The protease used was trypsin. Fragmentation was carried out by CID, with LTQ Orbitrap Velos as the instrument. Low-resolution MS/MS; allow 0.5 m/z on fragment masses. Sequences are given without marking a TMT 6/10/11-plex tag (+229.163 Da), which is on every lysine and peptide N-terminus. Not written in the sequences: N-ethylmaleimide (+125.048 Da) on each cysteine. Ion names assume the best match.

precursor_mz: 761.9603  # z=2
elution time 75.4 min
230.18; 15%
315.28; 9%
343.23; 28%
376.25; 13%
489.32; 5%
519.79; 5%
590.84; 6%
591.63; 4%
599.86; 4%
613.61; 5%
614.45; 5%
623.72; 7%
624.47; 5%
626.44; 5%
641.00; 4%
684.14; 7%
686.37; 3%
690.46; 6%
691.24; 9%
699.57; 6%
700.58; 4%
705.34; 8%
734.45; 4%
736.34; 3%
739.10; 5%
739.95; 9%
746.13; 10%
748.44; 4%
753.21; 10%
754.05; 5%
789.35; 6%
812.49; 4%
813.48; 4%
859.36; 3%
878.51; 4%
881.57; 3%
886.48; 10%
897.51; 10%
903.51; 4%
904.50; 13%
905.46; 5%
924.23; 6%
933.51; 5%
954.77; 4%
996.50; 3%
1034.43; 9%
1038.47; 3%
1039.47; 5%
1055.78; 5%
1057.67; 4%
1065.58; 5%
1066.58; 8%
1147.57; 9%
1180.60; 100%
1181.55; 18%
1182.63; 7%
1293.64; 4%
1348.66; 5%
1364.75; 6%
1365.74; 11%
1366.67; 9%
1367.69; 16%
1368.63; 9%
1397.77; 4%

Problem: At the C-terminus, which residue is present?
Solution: Lysine [K].

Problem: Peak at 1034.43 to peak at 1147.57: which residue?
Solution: The match is leucine or isoleucine (L/I): gap 113.14, residue mass 113.08.

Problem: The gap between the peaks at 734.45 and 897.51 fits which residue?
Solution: The interval measures 163.06 and matches tyrosine (Y), residue mass 163.06.

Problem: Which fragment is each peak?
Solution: 376.25 is y1, 489.32 is y2, 734.45 is y4, 897.51 is y5, 996.50 is y6, 1180.60 is y8, 590.84 is y8++, 343.23 is b1, 626.44 is b4, 789.35 is b5, 903.51 is b6, 1034.43 is b7, 1147.57 is b8, 1065.58 is y7-H2O, 1066.58 is y7-NH3, 886.48 is b6-NH3, 315.28 is a1, 753.21 is precursor-H2O++, 1181.55 is y8 iso1

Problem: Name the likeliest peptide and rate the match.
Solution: LPSVYNMIK
Chance of being right: 0.99

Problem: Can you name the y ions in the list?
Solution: y1, y2, y4, y5, y6 and y8.

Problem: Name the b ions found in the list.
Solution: b1, b4, b5, b6, b7 and b8.

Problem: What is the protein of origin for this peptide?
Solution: Adenosine 3'-phospho 5'-phosphosulfate transporter 2 (Slc35b3, Q922Q5), residues 346 to 354.

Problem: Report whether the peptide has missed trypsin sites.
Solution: No.